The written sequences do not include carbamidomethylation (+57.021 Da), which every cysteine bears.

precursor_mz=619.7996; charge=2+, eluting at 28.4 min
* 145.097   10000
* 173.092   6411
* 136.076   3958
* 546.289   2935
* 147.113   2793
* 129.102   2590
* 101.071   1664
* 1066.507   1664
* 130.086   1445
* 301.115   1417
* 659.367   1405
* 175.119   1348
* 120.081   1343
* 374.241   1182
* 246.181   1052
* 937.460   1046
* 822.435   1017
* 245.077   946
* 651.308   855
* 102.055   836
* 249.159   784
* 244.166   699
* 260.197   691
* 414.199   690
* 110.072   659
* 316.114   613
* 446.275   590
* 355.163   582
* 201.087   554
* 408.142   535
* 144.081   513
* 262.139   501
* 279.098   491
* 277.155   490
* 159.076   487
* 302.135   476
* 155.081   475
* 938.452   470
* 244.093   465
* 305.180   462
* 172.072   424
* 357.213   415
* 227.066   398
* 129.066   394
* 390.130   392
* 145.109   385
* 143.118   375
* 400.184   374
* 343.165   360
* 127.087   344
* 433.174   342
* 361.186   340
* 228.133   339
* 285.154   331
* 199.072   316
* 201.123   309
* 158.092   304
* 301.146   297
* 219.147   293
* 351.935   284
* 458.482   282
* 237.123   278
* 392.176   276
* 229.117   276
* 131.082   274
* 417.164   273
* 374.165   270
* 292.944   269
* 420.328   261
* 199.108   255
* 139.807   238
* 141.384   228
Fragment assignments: y1 at 147.113 | y2 at 246.181 | y5 at 546.289 | y6 at 659.367 | y7 at 822.435 | y8 at 937.460 | y9 at 1066.507 | b2 at 173.092 | b3 at 302.135 | b4 at 417.164 | y1-H2O at 129.102 | y1-NH3 at 130.086 | y3-H2O at 357.213 | b2-H2O at 155.081 | a2 at 145.097 | internal-GN at 172.072 | internal-AE at 201.087 | internal-EV-CO at 201.123 | internal-ED-H2O at 227.066 | internal-EV at 229.117 | internal-NE at 244.093 | internal-ED at 245.077 | internal-YL-CO at 249.159 | internal-YL at 277.155 | internal-DY at 279.098 | internal-LGN at 285.154 | internal-GNE at 301.115 | internal-AED at 316.114 | internal-EDY-H2O at 390.130 | internal-GNEV at 400.184 | internal-EDY at 408.142 | internal-LGNE at 414.199 | imm E at 102.055 | imm Y at 136.076
Ranked matches:
#1 TAEDYLGNEVK, fair
#2 TAEDYIGNEVK, speculative

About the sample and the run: Proteins were proteolysed with trypsin. Run on Q Exactive Plus, fragmented with HCD.